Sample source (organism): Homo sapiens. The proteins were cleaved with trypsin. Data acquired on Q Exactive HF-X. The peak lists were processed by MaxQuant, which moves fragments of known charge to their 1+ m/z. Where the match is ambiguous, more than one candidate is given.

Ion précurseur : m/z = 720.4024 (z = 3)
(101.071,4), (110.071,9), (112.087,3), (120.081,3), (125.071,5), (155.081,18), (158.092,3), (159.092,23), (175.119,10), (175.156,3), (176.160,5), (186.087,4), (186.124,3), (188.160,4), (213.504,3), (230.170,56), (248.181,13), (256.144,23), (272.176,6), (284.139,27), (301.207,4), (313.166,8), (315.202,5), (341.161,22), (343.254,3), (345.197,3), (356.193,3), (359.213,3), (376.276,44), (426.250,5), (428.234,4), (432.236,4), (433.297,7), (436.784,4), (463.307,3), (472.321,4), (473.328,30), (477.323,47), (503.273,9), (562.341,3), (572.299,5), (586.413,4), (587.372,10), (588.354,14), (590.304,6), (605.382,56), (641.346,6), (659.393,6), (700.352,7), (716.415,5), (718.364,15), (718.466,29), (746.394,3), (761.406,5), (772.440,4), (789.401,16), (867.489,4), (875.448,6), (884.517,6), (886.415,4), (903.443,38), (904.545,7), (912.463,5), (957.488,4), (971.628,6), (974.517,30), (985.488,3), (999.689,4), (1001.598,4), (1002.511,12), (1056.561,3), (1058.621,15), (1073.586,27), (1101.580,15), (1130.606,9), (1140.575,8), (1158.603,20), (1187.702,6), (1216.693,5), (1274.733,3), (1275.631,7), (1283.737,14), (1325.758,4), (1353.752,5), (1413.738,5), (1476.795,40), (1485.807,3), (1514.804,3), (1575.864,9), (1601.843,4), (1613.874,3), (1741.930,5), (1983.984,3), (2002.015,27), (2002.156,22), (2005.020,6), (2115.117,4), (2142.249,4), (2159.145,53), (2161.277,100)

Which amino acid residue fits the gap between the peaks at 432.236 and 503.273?
The gap amounts to 71.037; the matching residue is alanine (A) at residue mass 71.037.

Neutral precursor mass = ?
By the relation M = (m/z − 1.00728) × 3, M is 2158.185 Da.

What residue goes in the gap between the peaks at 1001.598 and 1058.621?
Subtraction gives 57.023, which matches the residue mass of glycine (G) (57.021).

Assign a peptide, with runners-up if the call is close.
RQFASQANVVGPWIQTK[+229.1629]
Est. probability: 99%

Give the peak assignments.
imm(Q) = 101.071, imm(R-NH3) = 112.087, imm(F) = 120.081, imm(W) = 159.092, intact tag = 230.170, GPW internal = 341.161, y_1 = 376.276, b_3 = 432.236, y_2 = 477.323, b_4 = 503.273, b_5-H2O = 572.299, y_3-H2O = 587.372, y_3-NH3 = 588.354, b_5 = 590.304, y_3 = 605.382, b_6-H2O = 700.352, b_6 = 718.364, y_4 = 718.466, a_7 = 761.406, b_7 = 789.401, a_8 = 875.448, b_8-NH3 = 886.415, b_8 = 903.443, y_5 = 904.545, a_9 = 974.517, b_9-NH3 = 985.488, y_6 = 1001.598, b_9 = 1002.511, y_7 = 1058.621, a_10 = 1073.586, b_10 = 1101.580, a_11 = 1130.606, b_11 = 1158.603